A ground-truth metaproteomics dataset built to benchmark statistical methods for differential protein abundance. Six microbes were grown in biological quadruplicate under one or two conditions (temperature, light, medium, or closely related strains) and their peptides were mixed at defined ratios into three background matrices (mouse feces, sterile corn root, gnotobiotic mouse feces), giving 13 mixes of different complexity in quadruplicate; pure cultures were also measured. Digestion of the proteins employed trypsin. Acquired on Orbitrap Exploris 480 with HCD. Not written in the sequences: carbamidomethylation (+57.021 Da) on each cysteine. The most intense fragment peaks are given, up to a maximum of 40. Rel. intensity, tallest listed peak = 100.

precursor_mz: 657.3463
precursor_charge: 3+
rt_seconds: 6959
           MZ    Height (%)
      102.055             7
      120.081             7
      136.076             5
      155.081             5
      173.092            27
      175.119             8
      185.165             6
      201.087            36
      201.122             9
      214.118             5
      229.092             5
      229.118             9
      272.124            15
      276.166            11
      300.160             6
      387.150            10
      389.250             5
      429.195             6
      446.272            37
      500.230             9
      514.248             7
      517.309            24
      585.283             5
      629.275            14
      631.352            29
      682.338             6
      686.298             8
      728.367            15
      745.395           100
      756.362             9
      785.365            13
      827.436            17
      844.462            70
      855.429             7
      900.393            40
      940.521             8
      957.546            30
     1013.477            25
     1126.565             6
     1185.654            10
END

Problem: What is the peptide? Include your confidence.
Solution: AEADLEGVDILVNNAGITR (confidence 0.99)

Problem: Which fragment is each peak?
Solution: {"102.055": "imm E", "173.092": "a2", "175.119": "y1", "201.087": "b2", "201.122": "int(DL-28)", "214.118": "int(VN)", "229.092": "int(NN)", "229.118": "int(DL)", "272.124": "b3", "276.166": "y2", "387.150": "b4", "389.250": "y3", "429.195": "int(EADL)", "446.272": "y4", "500.230": "b5", "517.309": "y5", "629.275": "b6", "631.352": "y6", "686.298": "b7", "728.367": "y7-17", "745.395": "y7", "785.365": "b8", "827.436": "y8-17", "844.462": "y8", "900.393": "b9", "940.521": "y9-17", "957.546": "y9", "1013.477": "b10", "1126.565": "b11", "1185.654": "y11"}

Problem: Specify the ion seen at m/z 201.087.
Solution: What appears at m/z 201.087 is b2, namely the first 2 residues (AE), charge 1+.

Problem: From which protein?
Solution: 3-oxoacyl-[acyl-carrier-protein] reductase (fabG, Q1MJ07, Rhizobium johnstonii), residues 74 to 92 (other genes whose proteins hold it: 4).

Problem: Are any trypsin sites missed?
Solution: None were missed.

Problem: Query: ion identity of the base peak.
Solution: Ion: y7. m/z: 745.395. Corresponds to the last 7 residues (NNAGITR), charge 1+.